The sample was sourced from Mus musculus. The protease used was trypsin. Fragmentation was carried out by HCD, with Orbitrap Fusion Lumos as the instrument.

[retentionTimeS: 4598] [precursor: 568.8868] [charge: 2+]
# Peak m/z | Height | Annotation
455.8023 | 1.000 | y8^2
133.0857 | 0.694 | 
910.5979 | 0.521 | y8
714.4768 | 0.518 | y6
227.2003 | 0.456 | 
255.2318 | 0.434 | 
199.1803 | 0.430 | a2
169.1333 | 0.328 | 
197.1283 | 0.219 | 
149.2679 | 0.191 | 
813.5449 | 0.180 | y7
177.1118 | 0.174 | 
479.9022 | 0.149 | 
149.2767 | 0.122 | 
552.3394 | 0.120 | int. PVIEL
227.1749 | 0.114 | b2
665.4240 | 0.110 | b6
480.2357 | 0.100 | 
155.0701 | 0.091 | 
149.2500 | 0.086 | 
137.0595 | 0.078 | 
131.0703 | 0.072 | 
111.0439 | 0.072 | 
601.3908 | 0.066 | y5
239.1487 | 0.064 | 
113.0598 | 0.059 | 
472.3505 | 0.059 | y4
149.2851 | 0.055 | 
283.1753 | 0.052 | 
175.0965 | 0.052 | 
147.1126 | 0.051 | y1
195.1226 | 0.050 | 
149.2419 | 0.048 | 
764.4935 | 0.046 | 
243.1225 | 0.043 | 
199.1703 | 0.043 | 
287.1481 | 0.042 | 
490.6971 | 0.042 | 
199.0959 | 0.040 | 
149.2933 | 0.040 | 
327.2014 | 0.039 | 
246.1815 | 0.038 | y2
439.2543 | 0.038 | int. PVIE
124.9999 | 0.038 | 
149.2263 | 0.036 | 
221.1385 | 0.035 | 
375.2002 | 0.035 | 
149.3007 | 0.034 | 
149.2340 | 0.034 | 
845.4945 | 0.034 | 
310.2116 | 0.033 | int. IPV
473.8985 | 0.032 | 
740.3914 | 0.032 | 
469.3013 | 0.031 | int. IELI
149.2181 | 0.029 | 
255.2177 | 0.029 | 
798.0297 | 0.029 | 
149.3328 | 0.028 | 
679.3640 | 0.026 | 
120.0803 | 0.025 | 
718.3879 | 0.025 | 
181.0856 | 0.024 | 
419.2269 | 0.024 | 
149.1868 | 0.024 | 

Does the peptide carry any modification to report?
No modifications to list.

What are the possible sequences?
LIPVIELIVK
Probability correct: 99%

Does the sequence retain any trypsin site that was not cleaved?
The peptide contains none.

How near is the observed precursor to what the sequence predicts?
The theoretical value, m/z 568.8863, yields a relative error of +0.9 ppm.